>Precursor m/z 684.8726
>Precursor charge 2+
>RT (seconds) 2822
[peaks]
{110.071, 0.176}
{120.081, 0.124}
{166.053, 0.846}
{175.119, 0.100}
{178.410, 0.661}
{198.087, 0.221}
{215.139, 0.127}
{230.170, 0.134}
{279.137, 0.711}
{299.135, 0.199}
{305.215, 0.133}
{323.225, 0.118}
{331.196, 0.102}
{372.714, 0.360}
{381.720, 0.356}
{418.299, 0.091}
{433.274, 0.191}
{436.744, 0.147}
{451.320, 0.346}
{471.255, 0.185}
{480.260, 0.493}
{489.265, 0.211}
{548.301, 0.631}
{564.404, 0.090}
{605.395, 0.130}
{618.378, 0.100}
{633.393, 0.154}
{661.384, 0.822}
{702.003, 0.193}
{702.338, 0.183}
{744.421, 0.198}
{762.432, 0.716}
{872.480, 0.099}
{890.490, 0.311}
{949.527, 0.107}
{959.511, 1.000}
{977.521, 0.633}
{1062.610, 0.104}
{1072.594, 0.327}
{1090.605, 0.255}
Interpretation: (tmtpro)-QDLTQSLIM(ox)
Estimated confidence: confident
Close rivals: none in contention
Modified residues: a TMTpro tag on the N-terminus and oxidation on M9
Chemical formula: C52[13C]7H102N12[15N]2O20S
Theoretical neutral mass: 1367.7291 Da
Mass error: +1.1 ppm
Backbone bonds with an ion: 8 of 8
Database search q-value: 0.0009
Termini: one end was not made by the enzyme
Residues the ladder does not order: none
Fragment assignments: 166.053 (y1); 215.139 (y2-CH4SO); 279.137 (y2); 305.215 (whole tag); 433.274 (b1); 548.301 (b2); 633.393 (a3); 661.384 (b3); 744.421 (b4-H2O); 762.432 (b4); 872.480 (b5-H2O); 890.490 (b5); 949.527 (a6); 959.511 (b6-H2O); 977.521 (b6); 1062.610 (a7); 1072.594 (b7-H2O); 1090.605 (b7)

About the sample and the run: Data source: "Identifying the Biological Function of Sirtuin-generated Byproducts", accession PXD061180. The biological source of the sample is Homo sapiens. Experimental condition: strain: HCT116; material: cell lysate; extract: soluble fraction after 48-58 °C heat gradient; multiplexed treatments: water control, O-acetyl-ADP-ribose, ADP-ribose, nicotinamide, NAD, AMP (1 mM each). Digestion: trypsin. For these measurements the instrument was Orbitrap Fusion Lumos and fragmentation was done by HCD.